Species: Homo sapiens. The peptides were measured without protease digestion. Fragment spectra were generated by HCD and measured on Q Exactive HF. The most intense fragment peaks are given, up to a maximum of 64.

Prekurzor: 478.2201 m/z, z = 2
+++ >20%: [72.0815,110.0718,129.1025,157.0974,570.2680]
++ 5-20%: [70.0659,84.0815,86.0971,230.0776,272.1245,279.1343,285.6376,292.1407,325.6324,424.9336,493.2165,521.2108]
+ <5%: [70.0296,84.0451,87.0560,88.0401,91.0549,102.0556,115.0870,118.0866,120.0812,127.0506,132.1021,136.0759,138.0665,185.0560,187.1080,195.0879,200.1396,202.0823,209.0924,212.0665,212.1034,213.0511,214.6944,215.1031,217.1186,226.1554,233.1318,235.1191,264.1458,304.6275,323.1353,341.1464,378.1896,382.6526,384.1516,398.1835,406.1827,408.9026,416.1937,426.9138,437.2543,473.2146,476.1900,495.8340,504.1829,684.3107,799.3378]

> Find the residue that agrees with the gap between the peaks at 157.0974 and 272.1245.
The gap equals 115.0271 and corresponds to aspartate (D), which has a residue mass of 115.0269.

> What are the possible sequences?
GVDNPGHPY - almost certain, 99%

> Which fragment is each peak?
70.0659,immonium P
72.0815,immonium V
87.0560,immonium N
88.0401,immonium D
110.0718,immonium H
129.1025,a(2)
136.0759,immonium Y
157.0974,b(2)
187.1080,int(VD-CO)
195.0879,int(GH)
202.0823,int(DN-CO)
212.1034,int(NP)
215.1031,int(VD)
230.0776,int(DN)
235.1191,int(HP)
272.1245,b(3)
279.1343,y(2)
285.6376,y(5)^2
292.1407,int(PGH)
384.1516,int(DNPG)
398.1835,y(3)-H2O
406.1827,int(NPGH)
416.1937,y(3)
473.2146,y(4)
570.2680,y(5)
684.3107,y(6)
799.3378,y(7)

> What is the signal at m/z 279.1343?
The identity of the m/z 279.1343 peak is y(2): the last 2 residues (PY), charge 1+.

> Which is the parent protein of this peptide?
Creatine kinase B-type (CKB, P12277), residues 60 to 68.

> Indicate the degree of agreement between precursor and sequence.
Using the theoretical m/z of 478.2170, one obtains an error of +6.4 ppm.

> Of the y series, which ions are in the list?
y2, y3, y4, y5, y6 and y7.